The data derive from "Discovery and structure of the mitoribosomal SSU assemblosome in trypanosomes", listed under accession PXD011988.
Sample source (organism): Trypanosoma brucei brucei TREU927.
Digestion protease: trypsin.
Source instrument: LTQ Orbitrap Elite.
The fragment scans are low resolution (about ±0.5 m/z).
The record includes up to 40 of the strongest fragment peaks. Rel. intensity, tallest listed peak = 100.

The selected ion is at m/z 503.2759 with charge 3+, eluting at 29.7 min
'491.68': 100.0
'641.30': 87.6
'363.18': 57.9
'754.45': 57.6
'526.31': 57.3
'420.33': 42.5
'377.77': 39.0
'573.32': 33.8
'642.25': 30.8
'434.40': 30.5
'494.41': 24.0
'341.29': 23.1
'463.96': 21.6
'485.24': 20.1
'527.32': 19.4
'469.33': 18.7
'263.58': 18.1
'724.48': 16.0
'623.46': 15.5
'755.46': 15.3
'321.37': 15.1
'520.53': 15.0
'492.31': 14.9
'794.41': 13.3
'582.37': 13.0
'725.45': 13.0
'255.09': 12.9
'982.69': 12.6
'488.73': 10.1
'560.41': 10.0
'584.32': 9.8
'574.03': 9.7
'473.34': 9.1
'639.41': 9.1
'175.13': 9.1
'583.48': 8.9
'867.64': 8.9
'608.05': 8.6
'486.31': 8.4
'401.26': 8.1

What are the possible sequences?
{"KLVQIGDIDYSTR": "confident, 99%"}

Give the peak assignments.
175.13 y1
321.37 y5^2
341.29 b3
363.18 y3
377.77 y6^2 or b7^2
434.40 b8^2
463.96 y8^2
469.33 b4
491.68 b9^2
520.53 y9^2
526.31 y4
527.32 y4 13C
573.32 b10^2
582.37 b5
584.32 y10^2
608.05 b11-18^2
639.41 b6
641.30 y5
642.25 y5 13C
754.45 b7 or y6
867.64 b8
982.69 b9

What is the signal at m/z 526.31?
That's y4 at m/z 526.31, in other words the last 4 residues (YSTR), charge 1+.

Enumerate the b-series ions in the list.
b3, b4, b5, b6, b8, b9 and b10.

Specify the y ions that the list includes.
y1, y3, y4, y5, y8, y9 and y10.